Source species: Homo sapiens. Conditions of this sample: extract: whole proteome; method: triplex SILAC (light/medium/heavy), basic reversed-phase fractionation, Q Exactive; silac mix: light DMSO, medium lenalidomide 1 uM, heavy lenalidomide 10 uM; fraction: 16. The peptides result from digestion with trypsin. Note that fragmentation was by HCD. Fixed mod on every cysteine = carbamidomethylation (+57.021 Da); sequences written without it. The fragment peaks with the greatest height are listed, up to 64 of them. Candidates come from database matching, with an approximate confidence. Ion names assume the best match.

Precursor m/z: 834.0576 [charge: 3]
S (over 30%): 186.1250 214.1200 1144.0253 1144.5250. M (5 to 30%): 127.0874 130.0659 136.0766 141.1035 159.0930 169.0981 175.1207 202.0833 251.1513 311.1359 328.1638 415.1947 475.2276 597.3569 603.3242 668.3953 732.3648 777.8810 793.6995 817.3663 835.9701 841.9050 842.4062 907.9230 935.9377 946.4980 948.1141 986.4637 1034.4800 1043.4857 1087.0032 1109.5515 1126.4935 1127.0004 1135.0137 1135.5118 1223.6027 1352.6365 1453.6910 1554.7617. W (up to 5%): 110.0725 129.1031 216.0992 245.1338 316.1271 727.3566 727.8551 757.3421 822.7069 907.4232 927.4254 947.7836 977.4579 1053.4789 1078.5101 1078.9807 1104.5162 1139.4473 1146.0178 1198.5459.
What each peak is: 186.1250 is a2 | 1144.5250 is y20(2+)+i | 214.1200 is b2 | 1144.0253 is y20(2+) | 935.9377 is y16(2+) | 1135.5118 is y20-NH3(2+) | 986.4637 is y17(2+) | 1087.0032 is y19(2+) | 475.2276 is y4 | 777.8810 is y13(2+) | 1043.4857 is y18(2+) | 946.4980 is y8 | 842.4062 is y14(2+)+i | 603.3242 is y5 | 175.1207 is y1 | 1223.6027 is y10 | 1554.7617 is y13 | 1453.6910 is y12 | 202.0833 is int. NS | 732.3648 is y6 | 841.9050 is y14(2+) | 311.1359 is b3-NH3 | 1034.4800 is y18-H2O(2+) | 1352.6365 is y11 | 415.1947 is b4 | 1135.0137 is y20-H2O(2+) | 1109.5515 is y9 | 136.0766 is Imm-Y | 328.1638 is b3 | 316.1271 is int. NSN | 727.8551 is y12(2+)+i | 727.3566 is y12(2+) | 927.4254 is y16-NH3(2+) | 977.4579 is y17-H2O(2+) | 907.4232 is y15(2+) | 216.0992 is int. NT
Top hit: NVNSNTGMQTTENYLTEKGNER (prob. 99%)
PTMs: none | Taxon: Homo sapiens | Stretches of unproven order: N1-V2, L15-T16, G19-E21